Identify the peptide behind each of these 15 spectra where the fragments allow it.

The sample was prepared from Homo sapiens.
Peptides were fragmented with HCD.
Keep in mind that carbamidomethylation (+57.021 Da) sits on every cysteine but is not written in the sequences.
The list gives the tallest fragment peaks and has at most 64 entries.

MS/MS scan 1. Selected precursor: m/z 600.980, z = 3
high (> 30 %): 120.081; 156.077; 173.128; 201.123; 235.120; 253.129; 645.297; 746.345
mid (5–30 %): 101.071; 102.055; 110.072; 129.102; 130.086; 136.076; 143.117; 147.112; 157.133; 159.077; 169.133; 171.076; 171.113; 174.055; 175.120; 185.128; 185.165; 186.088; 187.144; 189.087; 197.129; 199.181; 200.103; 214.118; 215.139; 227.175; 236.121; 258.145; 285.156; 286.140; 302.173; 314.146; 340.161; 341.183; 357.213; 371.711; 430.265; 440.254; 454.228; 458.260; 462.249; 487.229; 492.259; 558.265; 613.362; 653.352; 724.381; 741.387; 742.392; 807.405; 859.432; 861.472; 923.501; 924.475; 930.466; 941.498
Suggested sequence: SLTGVVNAQALTSAFSPH selected as M+1
Estimated confidence: good
Next best: none
PTMs: none
Elemental formula: C79H126N22O26
Monoisotopic mass: 1798.9214 Da
From protein: D-3-phosphoglycerate dehydrogenase (PHGDH, O43175)
Order not fixed by the main ion series: S1-L2, G4-V5, V6-Q9
Identified fragments:
imm. Q: 101.071
imm. H: 110.072
imm. F: 120.081
y1: 156.077
int AL-CO: 157.133
int TG: 159.077
int TS-H2O: 171.076
a2: 173.128
int AL: 185.128
int NA: 186.088
int LT-CO: 187.144
int TS: 189.087
int LT-H2O: 197.129
int AQ: 200.103
b2: 201.123
int VN: 214.118
int LT: 215.139
y2-H2O: 235.120
y2-H2O M+1: 236.121
y2: 253.129
int TGV: 258.145
int VNA: 285.156
b3: 302.173
y6-H2O++: 314.146
y3: 340.161
b4-H2O: 341.183
int TGVV: 357.213
a5: 430.265
b5-H2O: 440.254
b5: 458.260
y4: 487.229
y5: 558.265
y6: 645.297
y7: 746.345
y8: 859.432
b10-H2O: 923.501
b10-NH3: 924.475
y9: 930.466
b10: 941.498

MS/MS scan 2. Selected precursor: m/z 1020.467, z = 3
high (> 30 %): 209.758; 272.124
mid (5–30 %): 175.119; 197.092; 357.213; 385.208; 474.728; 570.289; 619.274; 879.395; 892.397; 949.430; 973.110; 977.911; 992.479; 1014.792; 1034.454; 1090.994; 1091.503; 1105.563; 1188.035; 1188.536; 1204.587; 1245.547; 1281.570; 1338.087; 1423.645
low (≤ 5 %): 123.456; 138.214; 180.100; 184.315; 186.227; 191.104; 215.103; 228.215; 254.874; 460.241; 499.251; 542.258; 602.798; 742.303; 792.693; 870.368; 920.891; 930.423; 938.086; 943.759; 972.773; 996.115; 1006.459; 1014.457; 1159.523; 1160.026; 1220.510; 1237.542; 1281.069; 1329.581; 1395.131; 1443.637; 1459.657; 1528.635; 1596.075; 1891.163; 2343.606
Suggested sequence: [+42.0106]-TAGINADGHLINTGQAMDSSDNSERTGER
Estimated confidence: firm
Next best: none
PTMs: acetylation on the N-terminus
Elemental formula: C120H195N41O51S
Monoisotopic mass: 3058.3646 Da
From protein: Transcription factor Sp3 (SP3, Q02447)
Order not fixed by the main ion series: G14-A16, M17-D18, S19-D21, N22-E28
Identified fragments:
y1: 175.119
b2-H2O: 197.092
b2: 215.103
b3: 272.124
a4: 357.213
b4: 385.208
y8++: 474.728
b5: 499.251
b6: 570.289
y11++: 619.274
y13++: 742.303
y16++: 870.368
b9: 879.395
y17++: 920.891
y28+++: 972.773
y18++: 977.911
b10: 992.479
p-H2O+++: 1014.457
p-NH3+++: 1014.792
y19++: 1034.454
y20++: 1090.994
y20++ M+1: 1091.503
b11: 1105.563
y21++: 1159.523
y21++ M+1: 1160.026
y22++: 1188.035
y22++ M+1: 1188.536
y11-NH3: 1220.510
y11: 1237.542
y23++: 1245.547
y24++: 1281.069
y24++ M+1: 1281.570
y25-NH3++: 1329.581
y25++: 1338.087

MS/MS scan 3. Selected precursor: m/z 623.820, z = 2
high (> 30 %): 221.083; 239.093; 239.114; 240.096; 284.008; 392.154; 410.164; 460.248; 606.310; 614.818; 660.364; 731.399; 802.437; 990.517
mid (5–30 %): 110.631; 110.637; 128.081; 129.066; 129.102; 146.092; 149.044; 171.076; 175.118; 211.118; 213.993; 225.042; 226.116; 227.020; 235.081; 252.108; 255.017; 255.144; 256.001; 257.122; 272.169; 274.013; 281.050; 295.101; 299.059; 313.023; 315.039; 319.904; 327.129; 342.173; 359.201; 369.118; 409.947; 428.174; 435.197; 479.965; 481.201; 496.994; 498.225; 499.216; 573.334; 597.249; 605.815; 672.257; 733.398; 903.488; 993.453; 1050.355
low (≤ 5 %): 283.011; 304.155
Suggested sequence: QQSTAASLTSPR
Estimated confidence: firm
Next best: none
PTMs: none
Elemental formula: C50H87N17O20
Monoisotopic mass: 1245.6313 Da
From protein: Tectonic-3 (TCTN3, Q6NUS6)
Order not fixed by the main ion series: none
Identified fragments:
y1: 175.118
b2-H2O: 239.114
b2-NH3: 240.096
y2-NH3: 255.144
b2: 257.122
y2: 272.169
b3-NH3: 327.129
y3-NH3: 342.173
y3: 359.201
b4-NH3: 428.174
y4: 460.248
b5-H2O: 498.225
b5-NH3: 499.216
y5: 573.334
p-H2O++: 614.818
y6: 660.364
y7: 731.399
y8: 802.437
y9: 903.488
y10: 990.517

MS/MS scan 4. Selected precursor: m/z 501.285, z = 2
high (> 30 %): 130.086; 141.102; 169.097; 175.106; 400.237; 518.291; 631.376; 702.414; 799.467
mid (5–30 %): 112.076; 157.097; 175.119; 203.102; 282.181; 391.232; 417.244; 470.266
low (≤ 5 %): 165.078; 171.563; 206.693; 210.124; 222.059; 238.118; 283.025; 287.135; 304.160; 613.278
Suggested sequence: TTPALTIER
Estimated confidence: firm
Next best: none
PTMs: none
Elemental formula: C43H76N12O15
Monoisotopic mass: 1000.5553 Da
From protein: L-serine dehydratase/L-threonine deaminase (SDS, P20132)
Order not fixed by the main ion series: none
Identified fragments:
int PA-CO: 141.102
int PA: 169.097
a2: 175.106
y1: 175.119
b2: 203.102
int PAL: 282.181
y2-NH3: 287.135
y2: 304.160
y7-H2O++: 391.232
y7++: 400.237
y3: 417.244
y4: 518.291
y5: 631.376
y6: 702.414
y7: 799.467

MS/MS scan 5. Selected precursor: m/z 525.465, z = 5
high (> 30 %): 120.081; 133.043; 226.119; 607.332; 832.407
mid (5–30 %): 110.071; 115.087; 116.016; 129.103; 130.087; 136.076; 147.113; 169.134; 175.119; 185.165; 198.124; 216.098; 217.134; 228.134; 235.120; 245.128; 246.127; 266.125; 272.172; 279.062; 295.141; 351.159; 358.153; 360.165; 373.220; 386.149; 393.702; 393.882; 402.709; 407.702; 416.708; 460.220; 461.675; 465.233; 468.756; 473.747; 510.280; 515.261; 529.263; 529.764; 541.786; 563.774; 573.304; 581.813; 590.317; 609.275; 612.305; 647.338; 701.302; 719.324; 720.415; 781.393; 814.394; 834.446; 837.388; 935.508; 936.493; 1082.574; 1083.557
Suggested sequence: AGHAGHTSLPQCINPFTNLPHTPR
Estimated confidence: firm
Next best: none
PTMs: only the fixed ones
Elemental formula: C114H175N37O33S
Monoisotopic mass: 2622.2874 Da
From protein: ATP-dependent RNA helicase DHX15 (DHX15, O43143)
Order not fixed by the main ion series: A1-H3, A4-S8, T17-N18
Identified fragments:
imm. H: 110.071
imm. F: 120.081
imm. C(cam): 133.043
y1: 175.119
int PQ-CO: 198.124
int TN: 216.098
int PF-CO: 217.134
int PQ: 226.119
int IN: 228.134
int PH: 235.120
int PF: 245.128
b3: 266.125
y2: 272.172
b8-H2O++: 351.159
b8++: 360.165
y3: 373.220
int PQC: 386.149
y10+++: 393.882
b9-H2O++: 407.702
b9++: 416.708
int NPFT: 460.220
b10++: 465.233
y4: 510.280
b11++: 529.263
b11++ M+1: 529.764
y9++: 541.786
int PFTNL: 573.304
y10++: 590.317
y5: 607.332
b12++: 609.275
y11++: 647.338
b8: 719.324
y6: 720.415
b9-H2O: 814.394
b9: 832.407
y8: 935.508
y9: 1082.574

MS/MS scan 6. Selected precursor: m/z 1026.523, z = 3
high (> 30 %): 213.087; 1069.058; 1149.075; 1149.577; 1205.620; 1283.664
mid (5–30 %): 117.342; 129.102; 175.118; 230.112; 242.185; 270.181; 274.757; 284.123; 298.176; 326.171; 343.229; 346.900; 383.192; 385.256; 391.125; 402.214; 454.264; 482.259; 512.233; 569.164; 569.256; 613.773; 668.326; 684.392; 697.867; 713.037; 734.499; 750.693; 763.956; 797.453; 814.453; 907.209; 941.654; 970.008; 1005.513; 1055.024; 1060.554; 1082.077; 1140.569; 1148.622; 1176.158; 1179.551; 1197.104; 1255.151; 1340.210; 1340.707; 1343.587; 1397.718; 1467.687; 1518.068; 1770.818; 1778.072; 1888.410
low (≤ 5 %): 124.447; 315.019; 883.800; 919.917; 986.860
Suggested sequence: ADPDLGVLCPTGCQLQEALLQQERPIR
Estimated confidence: good
Next best: none
PTMs: only the fixed ones
Elemental formula: C130H217N39O43S2
Monoisotopic mass: 3076.5434 Da
From protein: Fibrinogen beta chain (FGB, P02675)
Order not fixed by the main ion series: A1-P3, P10-T11, G12-Q14, L15-R24, P25-I26
Identified fragments:
y1: 175.118
int DP: 213.087
int LGV: 270.181
b3: 284.123
int PDL: 326.171
int PDLG: 383.192
y3: 385.256
int PDLGV: 482.259
b5: 512.233
b6: 569.256
b7: 668.326
y13++: 797.453
y16++: 970.008
y18-NH3++: 1060.554
y18++: 1069.058
y19-NH3++: 1140.569
y19++: 1149.075
y19++ M+1: 1149.577
y20-NH3++: 1197.104
y20++: 1205.620
y21++: 1255.151
y22++: 1283.664
y23++: 1340.210
y24++: 1397.718

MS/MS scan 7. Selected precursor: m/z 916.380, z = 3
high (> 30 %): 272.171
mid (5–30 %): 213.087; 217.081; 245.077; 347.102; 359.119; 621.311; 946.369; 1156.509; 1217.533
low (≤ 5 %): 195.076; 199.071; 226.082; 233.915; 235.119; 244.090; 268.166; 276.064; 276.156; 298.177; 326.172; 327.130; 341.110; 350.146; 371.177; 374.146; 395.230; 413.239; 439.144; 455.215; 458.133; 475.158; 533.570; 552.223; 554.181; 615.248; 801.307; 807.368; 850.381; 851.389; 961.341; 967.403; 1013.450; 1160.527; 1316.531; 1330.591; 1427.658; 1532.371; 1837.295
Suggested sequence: DENPDIECADCPIGFYNDPHDPR selected as M+1
Estimated confidence: good
Next best: none
PTMs: only the fixed ones
Elemental formula: C115H164N32O43S2
Monoisotopic mass: 2745.1071 Da
From protein: Laminin subunit gamma-2 (LAMC2, Q13753)
Order not fixed by the main ion series: D1-E2, P4-E7, C8-C11, P12-I13, G14-F15, N17-D18, P19-D21, P22-R23
Identified fragments:
int PD: 213.087
a2: 217.081
int PH: 235.119
b2: 245.077
int PIG: 268.166
y2: 272.171
int DC: 276.064
int PDI: 326.172
int NPD: 327.130
b3-H2O: 341.110
int CAD: 347.102
int DPH: 350.146
b3: 359.119
int CPI: 371.177
b4-NH3: 439.144
int PDIE: 455.215
int PDIEC: 615.248
y5: 621.311
y7: 850.381
y7 M+1: 851.389
y16++: 967.403
y8: 1013.450
y10: 1217.533
y12: 1427.658

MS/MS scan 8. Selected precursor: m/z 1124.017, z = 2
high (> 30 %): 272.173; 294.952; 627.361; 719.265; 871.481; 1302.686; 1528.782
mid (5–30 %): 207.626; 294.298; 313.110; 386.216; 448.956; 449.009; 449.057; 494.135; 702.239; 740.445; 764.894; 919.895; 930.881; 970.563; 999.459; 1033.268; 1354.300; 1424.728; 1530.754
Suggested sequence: [-17.0265]-QEYNNSPEGSSTVMLQLNPR
Estimated confidence: good
Next best: none
PTMs: cyclisation to pyroglutamate on the N-terminus
Elemental formula: C94H147N27O35S
Monoisotopic mass: 2246.0274 Da
From protein: Homeobox protein Hox-D10 (HOXD10, P28358)
Order not fixed by the main ion series: Q1-S6, P7-E8, G9-T12, Q16-L17, P19-R20
Identified fragments:
y2: 272.173
y3: 386.216
y5: 627.361
b6-NH3: 702.239
b6: 719.265
y6: 740.445
y14++: 764.894
y7: 871.481
y8: 970.563
y12: 1302.686
y14: 1528.782

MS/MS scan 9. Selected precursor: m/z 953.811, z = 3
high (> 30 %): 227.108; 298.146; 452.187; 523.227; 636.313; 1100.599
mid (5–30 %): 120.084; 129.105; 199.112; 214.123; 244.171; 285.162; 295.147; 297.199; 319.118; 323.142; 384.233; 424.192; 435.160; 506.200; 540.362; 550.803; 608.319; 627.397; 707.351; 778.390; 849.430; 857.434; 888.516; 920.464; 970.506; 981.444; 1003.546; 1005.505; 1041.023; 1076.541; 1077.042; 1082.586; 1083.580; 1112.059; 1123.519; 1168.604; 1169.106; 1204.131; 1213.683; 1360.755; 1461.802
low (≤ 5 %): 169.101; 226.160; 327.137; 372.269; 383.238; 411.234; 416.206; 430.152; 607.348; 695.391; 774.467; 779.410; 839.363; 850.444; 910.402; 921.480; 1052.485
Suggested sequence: [-17.0265]-QNPEAIAAAAMYTFLPDNFSPAKPKPS
Estimated confidence: tentative
Next best: none
Identified fragments:
imm. F: 120.084
b10: 920.464
y20++: 1077.042
y22++: 1169.106

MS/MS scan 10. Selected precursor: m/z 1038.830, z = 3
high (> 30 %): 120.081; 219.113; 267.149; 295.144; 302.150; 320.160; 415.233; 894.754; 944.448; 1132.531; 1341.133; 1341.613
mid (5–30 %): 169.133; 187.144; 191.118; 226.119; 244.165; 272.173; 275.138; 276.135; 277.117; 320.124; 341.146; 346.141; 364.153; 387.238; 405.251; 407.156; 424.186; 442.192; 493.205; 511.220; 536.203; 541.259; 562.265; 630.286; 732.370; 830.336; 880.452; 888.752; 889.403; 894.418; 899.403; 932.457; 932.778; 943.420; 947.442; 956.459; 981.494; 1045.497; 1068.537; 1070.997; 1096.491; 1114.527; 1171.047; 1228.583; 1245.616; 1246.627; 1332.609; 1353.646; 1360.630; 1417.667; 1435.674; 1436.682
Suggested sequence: FATIPQDTVTEITSSSPSHPANSFYYPR selected as M+1
Estimated confidence: tentative
Next best: FATIPQ[+0.9840]DTVTEITSSSPSHPANSFYYPR [tentative]
Either deamidation, or the instrument picked a heavier isotope.
From protein: Spondin-2 (SPON2, Q9BUD6)
Identified fragments, taking the likeliest candidate:
imm. F: 120.081
a2: 191.118
b2: 219.113
int PQ: 226.119
y2: 272.173
b3-H2O: 302.150
b3: 320.160
int PQD: 341.146
b4-H2O: 415.233
int YYP: 424.186
int PQDT: 442.192
int PQDTV: 541.259
y16++: 899.403
y17-NH3++: 947.442
b9-NH3: 956.459
y19++: 1070.997
y9: 1114.527
b22-H2O++: 1132.531
y21++: 1171.047
y22++: 1228.583
y24-NH3++: 1332.609
y24++: 1341.133
y12-H2O: 1417.667
y12: 1435.674
y12 M+1: 1436.682

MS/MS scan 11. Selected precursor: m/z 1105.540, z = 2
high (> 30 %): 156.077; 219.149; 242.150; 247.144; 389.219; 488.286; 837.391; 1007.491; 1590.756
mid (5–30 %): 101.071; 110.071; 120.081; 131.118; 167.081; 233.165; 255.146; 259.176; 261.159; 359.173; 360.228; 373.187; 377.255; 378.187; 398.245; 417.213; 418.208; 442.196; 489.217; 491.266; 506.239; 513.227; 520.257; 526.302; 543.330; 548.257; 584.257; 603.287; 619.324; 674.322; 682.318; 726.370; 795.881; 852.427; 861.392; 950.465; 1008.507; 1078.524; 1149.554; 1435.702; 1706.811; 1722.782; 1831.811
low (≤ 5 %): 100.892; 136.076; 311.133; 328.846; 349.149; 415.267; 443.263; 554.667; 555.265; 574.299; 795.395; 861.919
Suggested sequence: VFLQMPSEQAAGLYAGQYVH selected as M+1
Estimated confidence: good
Next best: none
PTMs: none
Elemental formula: C101H149N25O29S
Monoisotopic mass: 2208.0674 Da
From protein: Collagen alpha-1(VIII) chain (COL8A1, P27658)
Order not fixed by the main ion series: V1-F2, P6-Q9, G16-Q17
Identified fragments:
imm. Q: 101.071
imm. H: 110.071
imm. F: 120.081
imm. Y: 136.076
y1: 156.077
a2: 219.149
int FL-CO: 233.165
int LQ: 242.150
b2: 247.144
y2: 255.146
int FL: 261.159
int GQY: 349.149
b3: 360.228
int LQM: 373.187
int FLQ: 389.219
y3: 418.208
b4: 488.286
int PSEQA: 513.227
int FLQM: 520.257
y5: 603.287
b5: 619.324
y6: 674.322
y15++: 795.881
y7: 837.391
y16++: 861.392
y8: 950.465
y9: 1007.491
y10: 1078.524
y11: 1149.554
y15: 1590.756
y17-H2O: 1831.811

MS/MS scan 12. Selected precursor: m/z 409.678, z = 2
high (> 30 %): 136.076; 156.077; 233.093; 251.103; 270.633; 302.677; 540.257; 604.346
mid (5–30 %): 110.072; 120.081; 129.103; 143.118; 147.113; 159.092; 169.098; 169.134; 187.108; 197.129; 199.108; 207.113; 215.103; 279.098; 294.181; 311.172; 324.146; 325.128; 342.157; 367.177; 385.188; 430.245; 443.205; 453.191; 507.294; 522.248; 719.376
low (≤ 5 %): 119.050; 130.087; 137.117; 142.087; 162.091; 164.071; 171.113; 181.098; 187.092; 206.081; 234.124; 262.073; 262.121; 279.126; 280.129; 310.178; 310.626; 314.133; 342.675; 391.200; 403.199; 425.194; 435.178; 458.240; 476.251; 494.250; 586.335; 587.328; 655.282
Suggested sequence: YN[+0.9840]PTWH
Estimated confidence: firm
Next best: none
PTMs: deamidation on N2
Elemental formula: C39H47N9O11
Monoisotopic mass: 817.3395 Da
Order not fixed by the main ion series: none
Identified fragments:
imm. H: 110.072
imm. Y: 136.076
y1: 156.077
imm. W: 159.092
int PT-CO: 171.113
int PT-H2O: 181.098
int PT: 199.108
a2: 251.103
b2-NH3: 262.073
y4++: 270.633
b2: 279.098
int N[+0.9840]PT: 314.133
y2-H2O: 324.146
y2: 342.157
int PTW-H2O: 367.177
int PTW: 385.188
y3-H2O: 425.194
y3: 443.205
y4-H2O: 522.248
y4: 540.257
y5: 655.282

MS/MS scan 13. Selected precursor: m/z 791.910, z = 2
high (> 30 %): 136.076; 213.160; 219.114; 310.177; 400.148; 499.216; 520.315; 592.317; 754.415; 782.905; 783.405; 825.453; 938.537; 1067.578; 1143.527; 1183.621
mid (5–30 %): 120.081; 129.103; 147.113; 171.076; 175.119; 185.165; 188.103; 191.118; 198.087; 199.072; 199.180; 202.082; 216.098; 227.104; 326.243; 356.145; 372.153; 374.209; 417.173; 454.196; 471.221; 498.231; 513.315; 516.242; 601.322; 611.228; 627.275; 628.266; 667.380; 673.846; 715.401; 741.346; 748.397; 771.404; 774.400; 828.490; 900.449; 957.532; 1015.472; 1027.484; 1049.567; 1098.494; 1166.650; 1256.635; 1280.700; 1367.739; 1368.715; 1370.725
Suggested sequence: QSSNVEIASFPIYK
Estimated confidence: good
Next best: none
PTMs: none
Elemental formula: C72H111N17O23
Monoisotopic mass: 1581.8039 Da
From protein: Rab GTPase-activating protein 1-like (RABGAP1L, Q5R372)
Order not fixed by the main ion series: Q1-S2, P11-I12
Identified fragments:
imm. F: 120.081
y1-H2O: 129.103
imm. Y: 136.076
y1: 147.113
a2: 188.103
b2-H2O: 198.087
b2-NH3: 199.072
int SN: 202.082
b2: 216.098
y2: 310.177
int PIY: 374.209
b4-NH3: 400.148
b4: 417.173
b5-H2O: 498.231
b5-NH3: 499.216
b5: 516.242
y4: 520.315
b6-H2O: 627.275
y5: 667.380
b7-NH3: 741.346
y6: 754.415
p-H2O++: 782.905
p-NH3++: 783.405
y7: 825.453
y8: 938.537
y9-H2O: 1049.567
y9: 1067.578
b11-NH3: 1143.527
y10: 1166.650
y11: 1280.700

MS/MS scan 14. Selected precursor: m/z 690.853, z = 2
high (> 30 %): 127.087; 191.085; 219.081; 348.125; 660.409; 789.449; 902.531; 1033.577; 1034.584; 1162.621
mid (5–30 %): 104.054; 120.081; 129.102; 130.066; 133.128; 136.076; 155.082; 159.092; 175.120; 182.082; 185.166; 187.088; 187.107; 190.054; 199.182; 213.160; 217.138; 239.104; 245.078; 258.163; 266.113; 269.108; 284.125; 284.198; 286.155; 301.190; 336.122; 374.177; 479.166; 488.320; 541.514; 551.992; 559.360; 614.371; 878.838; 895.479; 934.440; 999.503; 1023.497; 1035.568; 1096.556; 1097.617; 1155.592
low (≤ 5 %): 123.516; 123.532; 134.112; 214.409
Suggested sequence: M[+15.9949]AEMLETASILR
Estimated confidence: firm
Next best: none
PTMs: oxidation on M1
Elemental formula: C57H101N15O20S2
Monoisotopic mass: 1379.6789 Da
From protein: DNA mismatch repair protein Msh2 (MSH2, P43246)
Order not fixed by the main ion series: M1-A2, S9-L11
Identified fragments:
imm. M: 104.054
b2-CH4SO: 155.082
y1: 175.120
a2: 191.085
b2: 219.081
b3-CH4SO: 284.125
b3: 348.125
int EML: 374.177
b4: 479.166
y4: 488.320
y5: 559.360
y6: 660.409
y7: 789.449
y8: 902.531
y9: 1033.577
y9 M+1: 1034.584
y10: 1162.621

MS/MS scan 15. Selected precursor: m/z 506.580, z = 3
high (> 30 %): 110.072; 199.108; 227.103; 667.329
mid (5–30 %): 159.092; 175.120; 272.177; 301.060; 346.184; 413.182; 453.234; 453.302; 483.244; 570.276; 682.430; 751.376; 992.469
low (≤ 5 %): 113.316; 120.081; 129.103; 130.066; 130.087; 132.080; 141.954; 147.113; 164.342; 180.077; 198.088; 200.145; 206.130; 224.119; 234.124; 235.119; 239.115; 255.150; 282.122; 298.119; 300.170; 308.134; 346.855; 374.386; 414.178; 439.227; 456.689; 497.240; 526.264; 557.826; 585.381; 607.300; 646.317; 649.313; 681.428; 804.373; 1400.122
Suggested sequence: PEWLSTHPSHGNR
Estimated confidence: firm
Next best: none
PTMs: none
Elemental formula: C66H96N22O20
Monoisotopic mass: 1516.7171 Da
From protein: Metalloendopeptidase OMA1, mitochondrial (OMA1, Q96E52)
Order not fixed by the main ion series: P1-E2, S5-H7, G11-N12
Identified fragments:
imm. H: 110.072
imm. W: 159.092
y1: 175.120
a2: 199.108
b2: 227.103
int HP: 235.119
int TH: 239.115
int WL-CO: 272.177
int SHG: 282.122
int WL: 300.170
y3: 346.184
b3: 413.182
y4: 483.244
b4: 526.264
y5: 570.276
y11++: 646.317
y6-H2O: 649.313
y6: 667.329
y9: 992.469